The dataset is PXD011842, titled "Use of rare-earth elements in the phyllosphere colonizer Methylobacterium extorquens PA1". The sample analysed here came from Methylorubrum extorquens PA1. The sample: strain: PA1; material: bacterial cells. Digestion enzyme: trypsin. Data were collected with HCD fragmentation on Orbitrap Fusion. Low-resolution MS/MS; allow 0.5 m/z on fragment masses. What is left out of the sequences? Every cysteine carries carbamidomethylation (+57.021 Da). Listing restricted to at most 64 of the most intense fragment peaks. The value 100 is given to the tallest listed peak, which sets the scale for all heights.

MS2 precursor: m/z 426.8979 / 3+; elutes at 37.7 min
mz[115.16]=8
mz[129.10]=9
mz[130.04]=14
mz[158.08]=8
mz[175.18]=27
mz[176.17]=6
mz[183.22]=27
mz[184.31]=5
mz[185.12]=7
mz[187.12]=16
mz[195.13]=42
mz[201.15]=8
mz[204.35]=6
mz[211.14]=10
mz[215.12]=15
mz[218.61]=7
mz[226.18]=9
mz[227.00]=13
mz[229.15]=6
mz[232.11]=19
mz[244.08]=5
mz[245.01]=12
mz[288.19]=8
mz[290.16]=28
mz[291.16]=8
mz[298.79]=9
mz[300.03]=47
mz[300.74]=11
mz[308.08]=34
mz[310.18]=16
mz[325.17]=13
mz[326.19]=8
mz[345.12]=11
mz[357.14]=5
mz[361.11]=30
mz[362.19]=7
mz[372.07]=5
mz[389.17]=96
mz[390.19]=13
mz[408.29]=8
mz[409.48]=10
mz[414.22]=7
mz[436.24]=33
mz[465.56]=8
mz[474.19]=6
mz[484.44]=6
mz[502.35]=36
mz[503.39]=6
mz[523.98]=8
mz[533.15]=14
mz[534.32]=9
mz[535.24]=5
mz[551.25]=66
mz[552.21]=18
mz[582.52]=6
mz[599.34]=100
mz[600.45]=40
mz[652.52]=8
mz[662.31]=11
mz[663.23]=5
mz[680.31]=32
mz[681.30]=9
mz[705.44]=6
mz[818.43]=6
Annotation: y1 +R at 175.18 | y2 +I at 288.19 | y4 +IT at 502.35 | y5 +P at 599.34 | y5^2 at 300.03 | b2 +HG at 195.13 | b3 +L at 308.08 | b4 +Q at 436.24 | b4^2 at 218.61 | b5 +D at 551.25 | b6 +E at 680.31 | y1-17 at 158.08 | b3-18 at 290.16 | b6-18 at 662.31 | a4 at 408.29 | y3 or b7^2 at 389.17 | y4 iso1 at 503.39 | b5 iso1 at 552.21 | y5 iso1 at 600.45 | b6 iso1 at 681.30
Top hit: HGLQDEPITIR (99%)
Monoisotopic mass: 1277.6728 Da | Mass error: -0.7 ppm | Explained intensity: 60% | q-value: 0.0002 | From protein: Sulfite reductase [NADPH] hemoprotein beta-component (cysI, A9W4X6) | Taxon: Methylorubrum extorquens | Precursor neutral mass: 1277.672 Da | Residues the ladder does not order: H1-G2, I8-T9